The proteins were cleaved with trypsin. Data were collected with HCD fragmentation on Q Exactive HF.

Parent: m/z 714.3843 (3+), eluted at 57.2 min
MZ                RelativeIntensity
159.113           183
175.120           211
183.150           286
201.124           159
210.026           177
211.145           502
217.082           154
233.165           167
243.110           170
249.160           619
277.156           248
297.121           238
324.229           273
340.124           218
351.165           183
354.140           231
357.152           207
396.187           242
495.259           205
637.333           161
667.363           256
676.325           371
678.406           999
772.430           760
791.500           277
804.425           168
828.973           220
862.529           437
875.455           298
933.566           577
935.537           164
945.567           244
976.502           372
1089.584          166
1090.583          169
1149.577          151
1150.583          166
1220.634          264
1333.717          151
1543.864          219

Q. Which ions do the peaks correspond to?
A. y(1) at 175.120, b(3) at 243.110, IPI internal at 324.229, b(4)-NH3 at 340.124, b(4) at 357.152, y(12)++ at 667.363, y(6) at 676.325, y(14)++ at 772.430, y(7) at 804.425, y(15)++ at 828.973, y(8) at 875.455, y(9) at 976.502, y(10) at 1089.584, y(10) M+1 at 1090.583, y(11) at 1220.634, y(12) at 1333.717, y(14) at 1543.864

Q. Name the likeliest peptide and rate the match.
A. GANNQIPIIMLTAKGDELSR
Estimated probability: 99%

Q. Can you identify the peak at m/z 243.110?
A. Ion: b(3). m/z: 243.110. Corresponds to the first 3 residues (GAN), charge 1+.